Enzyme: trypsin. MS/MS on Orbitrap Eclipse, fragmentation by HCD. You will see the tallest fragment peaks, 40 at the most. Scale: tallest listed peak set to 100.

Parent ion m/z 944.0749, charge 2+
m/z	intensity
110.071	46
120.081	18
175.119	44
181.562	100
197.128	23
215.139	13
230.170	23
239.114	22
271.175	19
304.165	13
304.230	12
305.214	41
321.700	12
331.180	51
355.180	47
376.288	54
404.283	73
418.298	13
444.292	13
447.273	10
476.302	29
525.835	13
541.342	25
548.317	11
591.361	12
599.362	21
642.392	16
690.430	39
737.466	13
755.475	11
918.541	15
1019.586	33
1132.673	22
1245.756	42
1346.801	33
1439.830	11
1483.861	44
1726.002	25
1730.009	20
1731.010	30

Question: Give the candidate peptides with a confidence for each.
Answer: [+304.2071]-VHTLLTVEVFGVIR (secure)

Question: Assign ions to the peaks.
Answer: {"b1": 404.283, "a1": 376.288, "H immonium": 110.071, "y13": 1483.861, "y1": 175.119, "y11": 1245.756, "intact tag": 305.214, "y6": 690.430, "y12": 1346.801, "y9": 1019.586, "b2": 541.342, "int. TL-H2O": 197.128, "int. HT": 239.114, "y10": 1132.673, "b8++": 599.362, "y2-NH3": 271.175, "F immonium": 120.081, "b3": 642.392, "y8": 918.541, "b7-H2O++": 525.835, "b4-H2O": 737.466, "int. VFG": 304.165, "y4": 444.292, "int. TL": 215.139, "y5": 591.361, "b4": 755.475}

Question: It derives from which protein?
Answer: Splicing factor 3B subunit 3 (SF3B3, Q15393), residues 50 to 63.

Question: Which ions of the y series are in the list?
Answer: y1, y4, y5, y6, y8, y9, y10, y11, y12 and y13.